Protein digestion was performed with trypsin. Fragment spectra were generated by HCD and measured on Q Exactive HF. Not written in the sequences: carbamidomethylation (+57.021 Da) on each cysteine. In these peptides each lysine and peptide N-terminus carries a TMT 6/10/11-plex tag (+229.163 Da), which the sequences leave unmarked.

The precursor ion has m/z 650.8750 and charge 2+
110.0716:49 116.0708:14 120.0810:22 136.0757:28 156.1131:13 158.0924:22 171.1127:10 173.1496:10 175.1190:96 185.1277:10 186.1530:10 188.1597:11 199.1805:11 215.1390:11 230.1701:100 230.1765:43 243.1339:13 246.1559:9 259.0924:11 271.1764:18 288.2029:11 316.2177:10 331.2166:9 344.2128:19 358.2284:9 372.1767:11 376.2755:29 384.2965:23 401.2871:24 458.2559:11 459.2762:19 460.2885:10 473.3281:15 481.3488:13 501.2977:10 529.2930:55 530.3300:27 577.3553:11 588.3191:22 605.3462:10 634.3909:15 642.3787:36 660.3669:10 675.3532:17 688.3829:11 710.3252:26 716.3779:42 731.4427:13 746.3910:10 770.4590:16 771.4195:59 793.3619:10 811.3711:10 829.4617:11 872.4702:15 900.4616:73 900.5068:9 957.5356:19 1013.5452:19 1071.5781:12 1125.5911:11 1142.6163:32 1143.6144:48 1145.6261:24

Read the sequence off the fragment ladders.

In neutral form, the 2+ precursor at m/z 650.8750 has a mass of 1299.735 Da.

Series: y; read from: C-terminus; start: water plus a proton (19.018):
y1 175.1190: +156.1012 = R
y2 288.2029: +113.0839 = L/I
y3 401.2871: +113.0842 = L/I
y4 530.3300: +129.0429 = E
y 900.5068: +370.1768 = a gap (residues unknown)
y 957.5356: +57.0288 = G
Delta mass, final y ion to intact peptide (MH+): 343.21 = N with the terminal +229.16

Start at 1.007 (a proton) and follow the b series from the N-terminus:
b1 344.2128: +343.2055 = N with the terminal +229.16
b 458.2559: +114.0431 = tentatively N, or G + G
b 529.2930: +71.0371 = A
b 642.3787: +113.0857 = L/I
b 771.4195: +129.0408 = E
b 900.4616: +129.0421 = E
b 1013.5452: +113.0836 = L/I
Final b -> MH+ less water: 269.19 = a gap, perhaps L/I + R

The complement of y 900.5068 lies 57.01 from b 458.2559: G

NGGALEELIR, calculated mass 1299.735 Da, is the peptide that was matched. Telling L from I takes more than these masses.

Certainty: 0.99
Identified fragments: 158.0924 y1-NH3; 175.1190 y1; 230.1701 cleaved tag; 271.1764 y2-NH3; 288.2029 y2; 316.2177 a1; 344.2128 b1; 372.1767 LEE internal; 401.2871 y3; 458.2559 b3; 501.2977 a4; 529.2930 b4; 530.3300 y4; 642.3787 b5; 771.4195 b6; 872.4702 a7; 900.4616 b7; 900.5068 y8; 957.5356 y9; 1013.5452 b8
Another precursor seems to contribute: TQEQLALEM[Oxidation]AELTAR (3+), giving 246.1559 y2; 459.2762 b2; 460.2885 y4; 588.3191 b3; 660.3669 y6; 716.3779 b4; 829.4617 b5